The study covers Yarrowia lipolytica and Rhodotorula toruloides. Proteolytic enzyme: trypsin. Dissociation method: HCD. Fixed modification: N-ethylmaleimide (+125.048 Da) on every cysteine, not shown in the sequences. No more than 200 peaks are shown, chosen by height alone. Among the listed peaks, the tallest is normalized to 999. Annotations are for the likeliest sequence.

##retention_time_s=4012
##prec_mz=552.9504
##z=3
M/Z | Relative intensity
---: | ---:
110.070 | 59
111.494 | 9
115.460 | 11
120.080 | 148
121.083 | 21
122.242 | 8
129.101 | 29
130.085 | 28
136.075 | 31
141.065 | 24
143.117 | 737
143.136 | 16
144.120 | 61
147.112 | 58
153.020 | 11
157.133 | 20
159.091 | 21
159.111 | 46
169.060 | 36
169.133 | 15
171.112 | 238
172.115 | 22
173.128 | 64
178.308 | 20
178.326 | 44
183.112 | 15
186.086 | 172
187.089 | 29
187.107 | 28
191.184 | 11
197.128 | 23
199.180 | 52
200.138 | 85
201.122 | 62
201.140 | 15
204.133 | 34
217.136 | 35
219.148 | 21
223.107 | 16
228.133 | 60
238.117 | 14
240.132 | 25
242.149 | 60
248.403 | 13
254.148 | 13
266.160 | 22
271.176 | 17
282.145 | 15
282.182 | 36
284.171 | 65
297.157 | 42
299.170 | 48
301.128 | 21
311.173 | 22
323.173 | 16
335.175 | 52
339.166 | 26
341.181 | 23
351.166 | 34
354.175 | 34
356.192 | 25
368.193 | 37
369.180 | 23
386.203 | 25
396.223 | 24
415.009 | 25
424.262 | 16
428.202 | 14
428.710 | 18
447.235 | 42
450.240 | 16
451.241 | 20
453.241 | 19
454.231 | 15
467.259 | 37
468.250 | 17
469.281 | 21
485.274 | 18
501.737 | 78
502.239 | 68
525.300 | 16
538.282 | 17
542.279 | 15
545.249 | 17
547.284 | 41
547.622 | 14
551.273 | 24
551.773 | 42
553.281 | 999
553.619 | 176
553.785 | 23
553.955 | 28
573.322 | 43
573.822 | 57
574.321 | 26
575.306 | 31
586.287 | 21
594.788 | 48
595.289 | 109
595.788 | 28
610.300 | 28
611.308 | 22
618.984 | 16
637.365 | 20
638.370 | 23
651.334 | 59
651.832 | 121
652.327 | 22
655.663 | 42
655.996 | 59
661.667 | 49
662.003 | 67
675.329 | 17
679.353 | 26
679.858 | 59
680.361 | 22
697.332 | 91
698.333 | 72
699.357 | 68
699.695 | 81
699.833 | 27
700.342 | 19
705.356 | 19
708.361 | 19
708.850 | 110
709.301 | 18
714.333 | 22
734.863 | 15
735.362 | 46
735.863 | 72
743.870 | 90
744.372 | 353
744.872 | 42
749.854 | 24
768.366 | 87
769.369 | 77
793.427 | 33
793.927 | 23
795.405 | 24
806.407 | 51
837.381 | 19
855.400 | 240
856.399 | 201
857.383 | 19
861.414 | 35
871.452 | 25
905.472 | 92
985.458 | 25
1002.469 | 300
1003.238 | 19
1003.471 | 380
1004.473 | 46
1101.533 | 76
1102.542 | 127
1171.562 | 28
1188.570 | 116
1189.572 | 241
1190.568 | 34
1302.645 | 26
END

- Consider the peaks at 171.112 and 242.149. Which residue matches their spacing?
  The peaks are 71.037 apart, matching alanine (A) with residue mass 71.037.

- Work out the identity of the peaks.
  m/z 110.07: immonium H
m/z 120.08: immonium F
m/z 121.08: immonium F iso1
m/z 129.10: y1-H2O
m/z 130.09: y1-NH3
m/z 136.08: immonium Y
m/z 143.12: a2
m/z 144.12: a2 iso1
m/z 147.11: y1
m/z 159.11: int. SV-CO
m/z 171.11: b2
m/z 172.12: b2 iso1
m/z 173.13: int. LS-CO
m/z 183.11: int. LS-H2O
m/z 186.09: int. AN
m/z 187.09: int. AN iso1
m/z 187.11: int. SV
m/z 200.14: int. NL-CO
m/z 201.12: int. LS
m/z 201.14: int. NL-CO iso1
m/z 228.13: int. NL
m/z 242.15: b3
m/z 266.16: y2-H2O
m/z 284.17: y2
m/z 299.17: int. LAN
m/z 301.13: int. YH
m/z 339.17: b4-NH3
m/z 356.19: b4
m/z 386.20: int. ANLS
m/z 428.20: y7++
m/z 447.24: y3
m/z 469.28: b5
m/z 501.74: y8++
m/z 502.24: y8++ iso1
m/z 551.27: y9++
m/z 594.79: y10++
m/z 610.30: y4
m/z 611.31: y4 iso1
m/z 637.37: b7-H2O
m/z 651.33: y11++
m/z 697.33: y5
m/z 698.33: y5 iso1
m/z 699.83: y12-NH3++
m/z 734.86: y13-H2O++
m/z 735.36: y13-NH3++
m/z 735.86: y13-NH3++ iso1
m/z 743.87: y13++
m/z 768.37: y6
m/z 769.37: y6 iso1
m/z 837.38: y7-H2O
m/z 855.40: y7
m/z 856.40: y7 iso1
m/z 1002.47: y8
m/z 1101.53: y9
m/z 1188.57: y10

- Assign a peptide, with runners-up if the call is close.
    GLANLSVFSASYYHK	0.99

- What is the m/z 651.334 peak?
  m/z 651.334: y11++, the last 11 residues (LSVFSASYYHK), charge 2+.